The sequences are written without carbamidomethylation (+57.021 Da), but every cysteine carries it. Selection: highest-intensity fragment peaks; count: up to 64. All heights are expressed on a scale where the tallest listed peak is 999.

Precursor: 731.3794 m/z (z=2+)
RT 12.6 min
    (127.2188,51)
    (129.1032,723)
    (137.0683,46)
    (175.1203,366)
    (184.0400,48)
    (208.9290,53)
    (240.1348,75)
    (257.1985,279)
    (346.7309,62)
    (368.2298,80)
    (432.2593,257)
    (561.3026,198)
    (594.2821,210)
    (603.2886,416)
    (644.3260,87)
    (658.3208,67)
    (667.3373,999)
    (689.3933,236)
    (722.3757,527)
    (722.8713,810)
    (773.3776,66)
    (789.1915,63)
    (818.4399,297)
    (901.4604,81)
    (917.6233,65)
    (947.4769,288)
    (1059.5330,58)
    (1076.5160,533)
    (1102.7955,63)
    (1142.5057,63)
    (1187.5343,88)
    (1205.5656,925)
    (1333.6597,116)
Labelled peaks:
| m/z | ion |
|---|---|
| 175.1203 | y1 |
| 257.1985 | b2 |
| 368.2298 | b3-H2O |
| 432.2593 | y3 |
| 561.3026 | y4 |
| 594.2821 | y9-H2O++ |
| 603.2886 | y9++ |
| 644.3260 | b5 |
| 658.3208 | y10-H2O++ |
| 667.3373 | y10++ |
| 689.3933 | y5 |
| 722.3757 | parent-H2O++ |
| 722.8713 | parent-NH3++ |
| 773.3776 | b6 |
| 818.4399 | y6 |
| 901.4604 | b7 |
| 947.4769 | y7 |
| 1076.5160 | y8 |
| 1205.5656 | y9 |
| 1333.6597 | y10 |
Suggested sequence: KKEEEEKEKER (good, 90%)
Mods: none; Calculated monoisotopic mass: 1460.7471 Da; Error: -1.9 ppm; Matched intensity: 82%; Backbone bonds with an ion: 9 of 10; Protein's organism: Homo sapiens; Precursor neutral mass: 1460.744 Da

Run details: Source species: Homo sapiens. The sample was digested using trypsin. Fragmentation: HCD.